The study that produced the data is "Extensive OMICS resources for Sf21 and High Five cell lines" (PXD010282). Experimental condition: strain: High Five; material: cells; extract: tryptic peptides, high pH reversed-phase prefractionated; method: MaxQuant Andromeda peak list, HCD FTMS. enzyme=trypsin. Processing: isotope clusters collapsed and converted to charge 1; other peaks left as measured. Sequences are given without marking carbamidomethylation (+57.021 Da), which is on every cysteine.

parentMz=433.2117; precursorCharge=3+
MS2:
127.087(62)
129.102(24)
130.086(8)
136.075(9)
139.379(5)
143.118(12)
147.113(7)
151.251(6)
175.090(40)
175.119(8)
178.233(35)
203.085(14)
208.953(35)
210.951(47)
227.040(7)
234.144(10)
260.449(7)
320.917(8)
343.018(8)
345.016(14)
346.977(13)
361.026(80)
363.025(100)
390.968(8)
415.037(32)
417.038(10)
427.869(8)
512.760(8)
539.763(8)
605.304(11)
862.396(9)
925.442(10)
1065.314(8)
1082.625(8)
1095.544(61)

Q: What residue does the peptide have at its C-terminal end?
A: Residue: lysine (K).

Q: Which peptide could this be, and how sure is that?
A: AMAVYRDEQSK - firm, 99%

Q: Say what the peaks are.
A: [(147.113, "y1"), (234.144, "y2"), (925.442, "y7"), (512.760, "y8^2"), (1095.544, "y9"), (203.085, "b2"), (129.102, "y1-H2O"), (130.086, "y1-NH3"), (539.763, "y9-NH3^2"), (175.090, "a2"), (136.075, "Y immonium")]